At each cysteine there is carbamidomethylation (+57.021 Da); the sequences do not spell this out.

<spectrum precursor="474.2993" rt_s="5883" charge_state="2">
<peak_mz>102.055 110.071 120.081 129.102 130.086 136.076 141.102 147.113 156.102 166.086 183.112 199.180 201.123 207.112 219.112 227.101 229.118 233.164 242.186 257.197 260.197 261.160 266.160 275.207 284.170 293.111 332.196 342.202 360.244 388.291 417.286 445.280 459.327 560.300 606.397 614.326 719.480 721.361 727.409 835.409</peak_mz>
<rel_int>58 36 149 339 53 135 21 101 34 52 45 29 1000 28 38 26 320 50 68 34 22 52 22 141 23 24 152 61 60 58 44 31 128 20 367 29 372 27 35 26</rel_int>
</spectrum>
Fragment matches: 201.123 [a(2)] | 719.480 [y(6)] | 606.397 [y(5)] | 129.102 [y(1)-18] | 229.118 [b(2)] | 332.196 [internal-IFA] | 120.081 [Imm-F] | 275.207 [y(2)] | 459.327 [y(4)] | 147.113 [y(1)] | 242.186 [internal-IK] | 342.202 [b(3)] | 360.244 [y(6)^2] | 388.291 [y(3)] | 130.086 [y(1)-17] | 261.160 [internal-IF] | 233.164 [internal-IF-28] | 219.112 [internal-FA] | 257.197 [y(2)-18] | 445.280 [internal-IIFA]
Possible sequences:
* DIIFAIKK (confidence 0.99)
Mods: none
Chemical formula: C46H78N10O11
Calculated monoisotopic mass: 946.5852 Da
Precursor mass error: -1.2 ppm
Matched intensity: 83%
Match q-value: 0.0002
From protein: Pyruvate dehydrogenase E1 component subunit beta, mitochondrial (PDHB, P11177)
Position in protein: 348-355
Taxon: Homo sapiens
Order not shown by the fragments: D1-I2

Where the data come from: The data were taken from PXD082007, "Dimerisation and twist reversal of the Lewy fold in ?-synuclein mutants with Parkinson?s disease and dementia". Species: Homo sapiens. The sample: material: brain; extract: sarkosyl-insoluble fraction; method: label-free LC-MS/MS, Q Exactive Plus. Proteolysis: trypsin. Fragmentation method: HCD.